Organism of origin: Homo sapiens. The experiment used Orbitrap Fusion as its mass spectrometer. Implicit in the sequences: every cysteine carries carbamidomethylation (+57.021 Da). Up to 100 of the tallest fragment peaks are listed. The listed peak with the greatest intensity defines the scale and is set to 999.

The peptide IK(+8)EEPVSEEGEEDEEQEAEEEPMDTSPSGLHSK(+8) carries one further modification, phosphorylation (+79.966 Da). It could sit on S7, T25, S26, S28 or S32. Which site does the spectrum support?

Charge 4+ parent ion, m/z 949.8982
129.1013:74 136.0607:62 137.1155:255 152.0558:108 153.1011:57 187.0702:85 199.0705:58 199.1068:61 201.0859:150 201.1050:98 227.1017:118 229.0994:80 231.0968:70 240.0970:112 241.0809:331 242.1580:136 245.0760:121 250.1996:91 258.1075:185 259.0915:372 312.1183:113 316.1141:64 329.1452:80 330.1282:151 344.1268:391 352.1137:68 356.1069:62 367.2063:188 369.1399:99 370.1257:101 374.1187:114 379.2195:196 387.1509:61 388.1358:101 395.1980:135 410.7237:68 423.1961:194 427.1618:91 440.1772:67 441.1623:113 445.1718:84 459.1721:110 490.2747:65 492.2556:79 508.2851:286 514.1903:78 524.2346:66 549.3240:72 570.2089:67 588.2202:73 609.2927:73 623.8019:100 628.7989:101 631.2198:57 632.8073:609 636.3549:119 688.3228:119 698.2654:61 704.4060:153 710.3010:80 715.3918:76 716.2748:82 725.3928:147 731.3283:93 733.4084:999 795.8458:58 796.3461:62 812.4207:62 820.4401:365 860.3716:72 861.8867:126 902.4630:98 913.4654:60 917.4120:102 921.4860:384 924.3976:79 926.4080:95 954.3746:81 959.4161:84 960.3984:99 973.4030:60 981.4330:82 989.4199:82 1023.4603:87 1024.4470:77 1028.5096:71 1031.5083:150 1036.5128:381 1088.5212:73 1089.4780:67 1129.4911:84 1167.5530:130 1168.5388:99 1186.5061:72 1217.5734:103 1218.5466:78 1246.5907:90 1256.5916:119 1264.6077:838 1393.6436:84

Supporting ion data: y12++ at 632.8073, y9 at 921.4860 and y12 at 1264.6077. Fit: S7, not T25. Take y12++ at 632.8073, y9 at 921.4860 and y12 at 1264.6077: this evidence fits S7 and not S26. Putting the modification on S7 matches y12++ at 632.8073, y7 at 733.4084 and y12 at 1264.6077; putting it on S28 does not. The modified site is S7, giving IK(+8)EEPVS(ph)EEGEEDEEQEAEEEPMDTSPSGLHSK(+8).

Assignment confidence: secure
Ions assigned:
y2	242.16
y3	379.22
y5	549.32
y6	636.35
y7	733.41
y7++	367.21
y8	820.44
y8++	410.72
y9	921.49
y10	1036.51
y11	1167.55
y12	1264.61
y12++	632.81
y13	1393.64
y16++	861.89
y17++	926.41
b2	250.20
b4	508.29
b6	704.41
b9	1129.49
b10	1186.51
y1-H2O	137.12
y7-H2O	715.39
y12-H2O	1246.59
y12-H2O++	623.80
y13-H2O++	688.32
y17-H2O++	917.41
y18-H2O++	981.43
b4-H2O	490.27
b8-H3PO4	902.46
b9-H3PO4	1031.51
b11-H3PO4	1217.57
b11-H3PO4++	609.29
b13-H3PO4++	731.33
b14-H3PO4++	795.85
b15-H3PO4++	860.37
b16-H3PO4++	924.40
b18-H3PO4++	1024.45
int EG	187.07
int EP-CO	199.11
int EA	201.09
int PM-CO	201.11
int EP	227.10
int PM	229.10
int EE-CO	231.10
int EQ-H2O	240.10
int EE-H2O	241.08
int ED	245.08
int EQ	258.11
int EE	259.09
int EAE-H2O	312.12
int EEG	316.11
int QEA	329.15
int EAE	330.13
int PMD	344.13
int EED-H2O	356.11
int EEQ-H2O	369.14
int EEE-H2O	370.13
int EED	374.12
int EEQ	387.15
int EEE	388.14
int K(+8)EE	395.20
int PMDT	445.17
int EAEE	459.17
int K(+8)EEP	492.26
b14-H3PO4++ 13C	796.35
y11 13C	1168.54